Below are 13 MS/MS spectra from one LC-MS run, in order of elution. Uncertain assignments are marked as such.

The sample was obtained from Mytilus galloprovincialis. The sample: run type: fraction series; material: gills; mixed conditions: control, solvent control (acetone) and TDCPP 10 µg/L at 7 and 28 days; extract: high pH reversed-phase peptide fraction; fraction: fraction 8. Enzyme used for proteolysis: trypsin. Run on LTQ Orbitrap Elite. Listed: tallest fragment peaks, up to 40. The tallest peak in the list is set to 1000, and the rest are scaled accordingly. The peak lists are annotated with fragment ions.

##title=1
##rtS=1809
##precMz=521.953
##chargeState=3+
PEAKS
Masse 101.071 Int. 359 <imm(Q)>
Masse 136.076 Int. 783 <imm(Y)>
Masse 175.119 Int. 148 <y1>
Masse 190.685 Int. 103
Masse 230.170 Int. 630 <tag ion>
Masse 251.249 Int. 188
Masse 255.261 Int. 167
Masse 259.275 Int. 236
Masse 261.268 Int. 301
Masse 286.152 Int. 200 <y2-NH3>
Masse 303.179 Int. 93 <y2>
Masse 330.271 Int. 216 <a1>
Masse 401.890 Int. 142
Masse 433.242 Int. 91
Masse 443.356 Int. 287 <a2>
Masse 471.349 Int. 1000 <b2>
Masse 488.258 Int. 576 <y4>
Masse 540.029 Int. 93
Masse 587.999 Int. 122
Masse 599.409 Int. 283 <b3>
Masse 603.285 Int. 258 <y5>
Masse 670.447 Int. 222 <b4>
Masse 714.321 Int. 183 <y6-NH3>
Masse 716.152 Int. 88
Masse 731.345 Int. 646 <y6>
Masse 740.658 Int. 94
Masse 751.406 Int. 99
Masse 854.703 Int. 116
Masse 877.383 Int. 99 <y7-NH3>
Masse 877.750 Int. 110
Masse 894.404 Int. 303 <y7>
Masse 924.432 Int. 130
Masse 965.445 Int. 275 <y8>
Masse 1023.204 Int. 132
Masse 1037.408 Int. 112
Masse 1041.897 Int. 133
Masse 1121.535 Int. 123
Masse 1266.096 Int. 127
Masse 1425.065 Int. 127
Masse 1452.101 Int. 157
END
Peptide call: K[+229.1629]LQAYQDGQQR (prob. 0.95)
Calculated monoisotopic mass: 1562.8368 Da
Bonds covered: 8 of 10

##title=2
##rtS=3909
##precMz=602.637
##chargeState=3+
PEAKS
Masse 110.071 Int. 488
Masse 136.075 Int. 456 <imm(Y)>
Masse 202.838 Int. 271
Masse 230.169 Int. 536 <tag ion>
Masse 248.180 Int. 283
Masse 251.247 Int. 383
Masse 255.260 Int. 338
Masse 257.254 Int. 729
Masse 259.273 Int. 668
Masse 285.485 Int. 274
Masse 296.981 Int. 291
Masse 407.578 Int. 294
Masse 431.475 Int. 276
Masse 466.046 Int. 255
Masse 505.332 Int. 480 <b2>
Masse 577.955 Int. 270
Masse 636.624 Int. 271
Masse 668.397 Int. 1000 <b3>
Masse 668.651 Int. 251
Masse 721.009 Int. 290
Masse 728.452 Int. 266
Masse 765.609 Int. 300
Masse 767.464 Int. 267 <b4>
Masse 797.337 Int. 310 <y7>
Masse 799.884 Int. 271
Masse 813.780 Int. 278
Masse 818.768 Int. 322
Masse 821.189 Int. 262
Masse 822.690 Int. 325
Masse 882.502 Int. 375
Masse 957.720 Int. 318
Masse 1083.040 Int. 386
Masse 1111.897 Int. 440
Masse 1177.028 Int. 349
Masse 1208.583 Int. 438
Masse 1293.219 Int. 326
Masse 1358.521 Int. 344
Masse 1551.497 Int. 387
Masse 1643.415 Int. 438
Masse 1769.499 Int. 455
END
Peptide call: K[+229.1629]FYVNQNYGGC[+57.0215]AR (prob. 0.75) / another sequence or form (prob. 0.25)

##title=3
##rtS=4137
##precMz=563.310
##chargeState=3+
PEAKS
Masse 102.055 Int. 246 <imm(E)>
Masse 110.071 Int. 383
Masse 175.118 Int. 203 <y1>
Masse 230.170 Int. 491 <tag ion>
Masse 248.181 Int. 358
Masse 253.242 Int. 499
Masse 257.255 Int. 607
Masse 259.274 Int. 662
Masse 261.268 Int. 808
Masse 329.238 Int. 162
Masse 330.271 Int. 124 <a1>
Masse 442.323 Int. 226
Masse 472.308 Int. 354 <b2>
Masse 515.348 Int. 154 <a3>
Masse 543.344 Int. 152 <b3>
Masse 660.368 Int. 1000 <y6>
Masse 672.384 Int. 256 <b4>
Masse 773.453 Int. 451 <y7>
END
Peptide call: K[+229.1629]NAENELGEVTVR (prob. 0.95)
Calculated monoisotopic mass: 1686.9104 Da
Bonds covered: 6 of 12

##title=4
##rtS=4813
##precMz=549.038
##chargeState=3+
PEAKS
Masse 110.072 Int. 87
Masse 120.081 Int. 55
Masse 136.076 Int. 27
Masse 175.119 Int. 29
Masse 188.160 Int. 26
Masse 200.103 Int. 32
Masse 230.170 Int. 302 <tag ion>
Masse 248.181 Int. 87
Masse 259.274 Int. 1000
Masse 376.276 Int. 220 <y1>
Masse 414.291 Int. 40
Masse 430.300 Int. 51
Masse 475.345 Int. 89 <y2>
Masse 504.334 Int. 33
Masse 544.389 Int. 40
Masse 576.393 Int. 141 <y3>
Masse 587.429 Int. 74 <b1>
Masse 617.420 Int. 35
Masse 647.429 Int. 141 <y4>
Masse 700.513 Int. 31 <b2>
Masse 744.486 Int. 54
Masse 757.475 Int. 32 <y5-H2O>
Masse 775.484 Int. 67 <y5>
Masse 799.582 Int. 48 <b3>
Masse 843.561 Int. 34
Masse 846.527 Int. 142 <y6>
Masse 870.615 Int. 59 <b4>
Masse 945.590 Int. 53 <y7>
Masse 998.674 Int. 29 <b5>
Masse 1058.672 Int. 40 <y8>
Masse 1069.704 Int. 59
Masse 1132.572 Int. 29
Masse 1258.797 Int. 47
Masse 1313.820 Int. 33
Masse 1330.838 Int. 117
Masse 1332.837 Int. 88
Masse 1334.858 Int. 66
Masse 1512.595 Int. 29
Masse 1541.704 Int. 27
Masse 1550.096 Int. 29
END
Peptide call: [+229.1629]-K[+229.1629]LVAQATVK[+229.1629] (prob. 0.75) / another sequence or form (prob. 0.25)

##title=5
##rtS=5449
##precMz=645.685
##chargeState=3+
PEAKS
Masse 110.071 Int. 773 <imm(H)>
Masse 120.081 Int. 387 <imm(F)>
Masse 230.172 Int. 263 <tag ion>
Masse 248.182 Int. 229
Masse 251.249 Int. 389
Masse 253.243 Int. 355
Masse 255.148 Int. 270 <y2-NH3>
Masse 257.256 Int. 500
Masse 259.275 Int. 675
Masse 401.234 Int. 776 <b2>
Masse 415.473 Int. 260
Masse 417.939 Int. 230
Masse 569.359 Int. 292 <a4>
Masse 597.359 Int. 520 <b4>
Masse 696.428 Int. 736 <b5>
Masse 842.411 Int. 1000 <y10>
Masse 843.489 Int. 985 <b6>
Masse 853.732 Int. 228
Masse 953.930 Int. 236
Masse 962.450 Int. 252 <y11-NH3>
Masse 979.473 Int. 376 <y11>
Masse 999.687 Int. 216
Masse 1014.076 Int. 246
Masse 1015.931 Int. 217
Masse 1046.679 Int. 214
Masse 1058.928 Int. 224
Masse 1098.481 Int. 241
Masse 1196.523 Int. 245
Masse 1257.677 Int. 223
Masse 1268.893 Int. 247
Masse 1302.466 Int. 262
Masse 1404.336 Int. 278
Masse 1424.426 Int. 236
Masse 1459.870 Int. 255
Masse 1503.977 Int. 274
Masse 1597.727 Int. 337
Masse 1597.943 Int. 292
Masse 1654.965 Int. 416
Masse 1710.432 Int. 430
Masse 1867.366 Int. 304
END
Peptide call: [+229.1629]-GNPVVFIHGGPGGGTSPR (prob. 0.90)
Calculated monoisotopic mass: 1934.0325 Da
Bonds covered: 6 of 17

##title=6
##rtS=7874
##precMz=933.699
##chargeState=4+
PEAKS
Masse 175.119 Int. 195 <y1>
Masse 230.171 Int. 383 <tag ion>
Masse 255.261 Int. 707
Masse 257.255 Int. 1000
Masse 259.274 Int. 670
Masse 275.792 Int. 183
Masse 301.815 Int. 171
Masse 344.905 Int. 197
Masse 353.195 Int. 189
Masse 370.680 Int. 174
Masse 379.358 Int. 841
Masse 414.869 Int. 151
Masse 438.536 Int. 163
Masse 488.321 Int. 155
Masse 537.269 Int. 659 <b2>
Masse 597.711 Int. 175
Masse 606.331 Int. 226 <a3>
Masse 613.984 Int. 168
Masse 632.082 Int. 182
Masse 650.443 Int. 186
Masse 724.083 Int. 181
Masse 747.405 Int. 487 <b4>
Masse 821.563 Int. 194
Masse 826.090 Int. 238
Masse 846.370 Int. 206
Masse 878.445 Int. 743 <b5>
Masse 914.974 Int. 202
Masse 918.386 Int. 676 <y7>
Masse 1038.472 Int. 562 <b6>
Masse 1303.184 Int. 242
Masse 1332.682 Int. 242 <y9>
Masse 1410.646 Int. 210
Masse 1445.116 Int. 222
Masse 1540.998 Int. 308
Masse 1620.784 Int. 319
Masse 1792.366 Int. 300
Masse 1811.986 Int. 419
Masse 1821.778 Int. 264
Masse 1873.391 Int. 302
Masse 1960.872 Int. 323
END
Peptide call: [+229.1629]-FC[+57.0215]PIMC[+57.0215]PYGYEYK[+229.1629]AC[+57.0215]GK[+229.1629]PC[+57.0215]PQTC[+57.0215]R picked at isotope +1 (prob. 0.90)
Calculated monoisotopic mass: 3729.7665 Da
Bonds covered: 7 of 23

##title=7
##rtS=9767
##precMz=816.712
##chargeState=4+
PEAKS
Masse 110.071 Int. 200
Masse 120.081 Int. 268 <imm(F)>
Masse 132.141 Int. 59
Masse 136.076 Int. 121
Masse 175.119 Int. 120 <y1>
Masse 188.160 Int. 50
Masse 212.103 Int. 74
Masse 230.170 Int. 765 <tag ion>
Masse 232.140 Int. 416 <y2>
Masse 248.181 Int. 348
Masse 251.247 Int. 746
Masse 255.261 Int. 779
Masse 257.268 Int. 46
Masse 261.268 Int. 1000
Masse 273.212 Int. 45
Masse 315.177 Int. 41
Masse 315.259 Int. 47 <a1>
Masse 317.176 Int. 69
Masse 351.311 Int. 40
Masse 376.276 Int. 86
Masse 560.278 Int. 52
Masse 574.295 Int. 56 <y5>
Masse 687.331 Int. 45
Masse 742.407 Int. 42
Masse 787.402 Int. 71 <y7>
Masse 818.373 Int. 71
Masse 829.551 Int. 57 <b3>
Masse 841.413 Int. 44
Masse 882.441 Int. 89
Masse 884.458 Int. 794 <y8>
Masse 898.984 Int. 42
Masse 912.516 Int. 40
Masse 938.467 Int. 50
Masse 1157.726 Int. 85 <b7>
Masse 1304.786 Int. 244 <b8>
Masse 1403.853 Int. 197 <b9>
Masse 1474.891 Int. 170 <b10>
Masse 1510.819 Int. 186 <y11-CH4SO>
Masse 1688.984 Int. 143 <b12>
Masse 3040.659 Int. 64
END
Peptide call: [+229.1629]-LK[+229.1629]ELGGTFVAVDM[+15.9949]WK[+229.1629]PNVQVDGR picked at isotope +1 (prob. 0.95)
Calculated monoisotopic mass: 3261.8152 Da
Bonds covered: 11 of 22

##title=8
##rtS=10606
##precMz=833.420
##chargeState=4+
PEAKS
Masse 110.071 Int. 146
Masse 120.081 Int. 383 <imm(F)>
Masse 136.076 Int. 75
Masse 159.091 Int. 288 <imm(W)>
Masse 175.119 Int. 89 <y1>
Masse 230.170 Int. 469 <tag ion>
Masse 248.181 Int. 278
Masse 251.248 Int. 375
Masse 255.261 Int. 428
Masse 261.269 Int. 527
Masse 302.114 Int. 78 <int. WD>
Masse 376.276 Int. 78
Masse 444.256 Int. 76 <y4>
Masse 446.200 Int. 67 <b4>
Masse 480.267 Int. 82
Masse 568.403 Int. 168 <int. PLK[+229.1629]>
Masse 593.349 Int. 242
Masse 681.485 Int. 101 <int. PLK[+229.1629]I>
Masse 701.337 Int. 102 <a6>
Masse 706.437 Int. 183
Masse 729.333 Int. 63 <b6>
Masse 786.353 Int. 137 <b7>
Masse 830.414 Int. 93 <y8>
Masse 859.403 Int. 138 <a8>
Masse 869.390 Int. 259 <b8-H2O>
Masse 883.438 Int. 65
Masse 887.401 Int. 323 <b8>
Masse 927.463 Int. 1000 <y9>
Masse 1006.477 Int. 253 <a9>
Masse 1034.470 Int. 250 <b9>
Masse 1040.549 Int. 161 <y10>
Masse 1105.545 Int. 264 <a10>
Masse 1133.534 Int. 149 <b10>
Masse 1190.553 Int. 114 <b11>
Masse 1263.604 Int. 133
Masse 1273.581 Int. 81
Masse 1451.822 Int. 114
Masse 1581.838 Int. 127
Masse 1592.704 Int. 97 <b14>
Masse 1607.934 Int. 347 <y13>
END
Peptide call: SRDSPWGTFVGTWDMPLK[+229.1629]IPGNTNPTAR (prob. 0.90)
Calculated monoisotopic mass: 3329.6818 Da
Bonds covered: 14 of 27

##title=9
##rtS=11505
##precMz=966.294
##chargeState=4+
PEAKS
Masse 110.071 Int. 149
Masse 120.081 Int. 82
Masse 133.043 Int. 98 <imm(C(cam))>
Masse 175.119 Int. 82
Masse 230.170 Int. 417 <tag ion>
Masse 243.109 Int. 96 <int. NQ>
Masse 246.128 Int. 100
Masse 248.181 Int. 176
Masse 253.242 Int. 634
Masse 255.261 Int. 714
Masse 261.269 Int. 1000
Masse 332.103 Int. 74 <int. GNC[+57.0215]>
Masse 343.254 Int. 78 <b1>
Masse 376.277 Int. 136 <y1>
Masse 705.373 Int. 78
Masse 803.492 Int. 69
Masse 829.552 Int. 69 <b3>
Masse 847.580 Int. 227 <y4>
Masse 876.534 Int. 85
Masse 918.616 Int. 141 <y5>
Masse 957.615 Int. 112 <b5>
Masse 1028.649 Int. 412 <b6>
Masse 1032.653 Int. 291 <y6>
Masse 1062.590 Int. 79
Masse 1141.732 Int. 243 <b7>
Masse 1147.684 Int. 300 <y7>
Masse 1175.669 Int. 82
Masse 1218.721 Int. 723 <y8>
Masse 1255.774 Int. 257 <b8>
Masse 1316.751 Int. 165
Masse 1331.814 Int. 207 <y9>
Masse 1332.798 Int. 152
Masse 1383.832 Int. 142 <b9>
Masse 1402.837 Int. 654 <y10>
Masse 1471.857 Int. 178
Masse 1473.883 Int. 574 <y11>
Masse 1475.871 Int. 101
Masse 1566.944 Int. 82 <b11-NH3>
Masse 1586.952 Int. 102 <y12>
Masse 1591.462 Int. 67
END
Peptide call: [+229.1629]-LK[+229.1629]EGAAINQSLSC[+57.0215]LGNC[+57.0215]IAALADNAGGK[+229.1629]K[+229.1629] picked at isotope +1 (prob. 0.98)
Calculated monoisotopic mass: 3860.1424 Da
Bonds covered: 17 of 28

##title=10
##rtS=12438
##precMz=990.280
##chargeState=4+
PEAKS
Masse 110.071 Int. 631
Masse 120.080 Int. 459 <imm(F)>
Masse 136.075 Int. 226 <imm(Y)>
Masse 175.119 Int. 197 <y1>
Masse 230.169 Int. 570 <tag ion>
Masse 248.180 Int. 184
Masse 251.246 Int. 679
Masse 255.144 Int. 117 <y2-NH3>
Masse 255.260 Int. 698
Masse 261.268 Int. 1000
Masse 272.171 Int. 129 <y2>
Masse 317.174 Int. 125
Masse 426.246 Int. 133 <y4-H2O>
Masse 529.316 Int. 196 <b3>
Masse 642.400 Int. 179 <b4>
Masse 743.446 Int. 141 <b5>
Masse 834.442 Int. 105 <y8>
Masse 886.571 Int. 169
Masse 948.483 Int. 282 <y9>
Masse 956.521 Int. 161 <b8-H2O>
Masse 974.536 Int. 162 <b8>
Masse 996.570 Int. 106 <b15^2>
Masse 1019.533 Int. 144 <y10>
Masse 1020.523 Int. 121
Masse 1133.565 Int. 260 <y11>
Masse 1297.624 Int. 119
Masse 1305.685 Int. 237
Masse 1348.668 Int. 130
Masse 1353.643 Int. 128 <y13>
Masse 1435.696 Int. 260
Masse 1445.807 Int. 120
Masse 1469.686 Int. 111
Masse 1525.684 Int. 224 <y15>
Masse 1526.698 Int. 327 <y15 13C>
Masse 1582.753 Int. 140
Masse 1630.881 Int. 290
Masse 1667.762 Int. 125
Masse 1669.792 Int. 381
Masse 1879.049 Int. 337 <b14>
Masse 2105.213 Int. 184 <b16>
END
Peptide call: [+229.1629]-EVALTSGSVVK[+229.1629]FDSILTNIGN[+0.9840]GYNANSGVFTAPR (prob. 0.85) / another sequence or form (prob. 0.15)
Calculated monoisotopic mass: 3957.0889 Da
Bonds covered: 15 of 33

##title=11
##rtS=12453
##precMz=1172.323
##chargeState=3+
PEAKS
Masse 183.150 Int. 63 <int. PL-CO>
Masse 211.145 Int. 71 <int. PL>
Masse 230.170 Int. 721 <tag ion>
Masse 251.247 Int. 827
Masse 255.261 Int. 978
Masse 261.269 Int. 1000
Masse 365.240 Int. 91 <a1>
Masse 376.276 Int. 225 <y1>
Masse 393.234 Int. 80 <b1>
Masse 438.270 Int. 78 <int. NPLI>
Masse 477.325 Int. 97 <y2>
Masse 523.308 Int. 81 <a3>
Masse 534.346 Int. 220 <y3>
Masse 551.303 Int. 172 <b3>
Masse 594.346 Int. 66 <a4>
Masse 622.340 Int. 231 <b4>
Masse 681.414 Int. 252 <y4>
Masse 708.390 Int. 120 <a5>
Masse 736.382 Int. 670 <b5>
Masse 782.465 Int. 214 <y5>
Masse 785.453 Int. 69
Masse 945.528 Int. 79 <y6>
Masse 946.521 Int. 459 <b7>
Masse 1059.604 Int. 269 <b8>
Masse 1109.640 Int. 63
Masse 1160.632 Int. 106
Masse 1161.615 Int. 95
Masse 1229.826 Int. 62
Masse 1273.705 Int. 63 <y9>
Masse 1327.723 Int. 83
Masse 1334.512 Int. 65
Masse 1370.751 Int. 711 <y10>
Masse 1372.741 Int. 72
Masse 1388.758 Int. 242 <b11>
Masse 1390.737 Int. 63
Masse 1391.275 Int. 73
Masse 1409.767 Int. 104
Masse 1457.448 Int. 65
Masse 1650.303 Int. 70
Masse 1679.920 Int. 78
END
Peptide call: [+229.1629]-YGTANPLITLDRPINLYPLTNYTFGTK[+229.1629] (prob. 0.90)
Calculated monoisotopic mass: 3513.9277 Da
Bonds covered: 15 of 26

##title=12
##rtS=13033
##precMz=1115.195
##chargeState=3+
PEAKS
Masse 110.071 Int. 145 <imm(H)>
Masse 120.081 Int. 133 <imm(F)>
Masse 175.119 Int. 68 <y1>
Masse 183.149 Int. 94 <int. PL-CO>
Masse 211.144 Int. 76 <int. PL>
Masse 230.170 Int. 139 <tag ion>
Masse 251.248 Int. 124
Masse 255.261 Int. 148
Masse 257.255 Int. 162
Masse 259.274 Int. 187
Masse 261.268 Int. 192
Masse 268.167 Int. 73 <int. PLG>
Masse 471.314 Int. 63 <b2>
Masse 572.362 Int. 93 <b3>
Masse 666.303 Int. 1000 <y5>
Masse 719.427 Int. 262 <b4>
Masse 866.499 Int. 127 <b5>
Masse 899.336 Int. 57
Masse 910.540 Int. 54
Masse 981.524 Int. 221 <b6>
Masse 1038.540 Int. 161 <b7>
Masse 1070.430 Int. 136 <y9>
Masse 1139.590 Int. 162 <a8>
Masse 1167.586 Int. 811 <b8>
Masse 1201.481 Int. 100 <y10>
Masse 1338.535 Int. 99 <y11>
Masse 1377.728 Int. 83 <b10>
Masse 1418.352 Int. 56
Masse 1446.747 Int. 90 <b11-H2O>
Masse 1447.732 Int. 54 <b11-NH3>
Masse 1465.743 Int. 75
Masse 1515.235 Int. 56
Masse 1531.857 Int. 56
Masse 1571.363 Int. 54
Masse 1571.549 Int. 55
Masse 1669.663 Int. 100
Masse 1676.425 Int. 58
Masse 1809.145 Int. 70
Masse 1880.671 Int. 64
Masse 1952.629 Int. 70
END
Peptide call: [+229.1629]-IQTFFDGEPLSPLGIC[+57.0215]HMSMADPFC[+57.0215]SR picked at isotope +1 (prob. 0.99)
Calculated monoisotopic mass: 3341.5544 Da
Bonds covered: 13 of 26

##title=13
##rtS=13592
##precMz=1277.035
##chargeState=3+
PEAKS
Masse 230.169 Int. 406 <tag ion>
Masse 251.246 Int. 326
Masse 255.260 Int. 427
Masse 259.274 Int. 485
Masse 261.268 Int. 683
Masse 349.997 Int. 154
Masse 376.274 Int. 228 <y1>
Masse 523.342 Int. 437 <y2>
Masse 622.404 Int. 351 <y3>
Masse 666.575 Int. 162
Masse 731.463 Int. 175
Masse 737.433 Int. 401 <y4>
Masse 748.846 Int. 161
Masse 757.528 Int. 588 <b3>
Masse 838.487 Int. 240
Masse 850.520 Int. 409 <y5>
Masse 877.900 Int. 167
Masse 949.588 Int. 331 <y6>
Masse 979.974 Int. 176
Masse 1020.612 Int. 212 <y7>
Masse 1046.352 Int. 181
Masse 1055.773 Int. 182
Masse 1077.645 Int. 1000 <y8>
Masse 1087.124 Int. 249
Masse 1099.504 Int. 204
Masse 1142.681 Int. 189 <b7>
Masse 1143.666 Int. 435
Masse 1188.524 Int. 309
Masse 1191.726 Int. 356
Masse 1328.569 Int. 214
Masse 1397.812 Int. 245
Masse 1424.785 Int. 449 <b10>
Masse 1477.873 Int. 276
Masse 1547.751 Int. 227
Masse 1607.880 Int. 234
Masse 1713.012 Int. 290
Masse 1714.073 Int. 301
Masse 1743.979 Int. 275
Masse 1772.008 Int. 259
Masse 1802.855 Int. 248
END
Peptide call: [+229.1629]-VAK[+229.1629]PGC[+57.0215]APGQPVFYGPQDFYIGAVIDVFK[+229.1629] picked at isotope +1 (prob. 0.90)
Calculated monoisotopic mass: 3827.0729 Da
Bonds covered: 11 of 28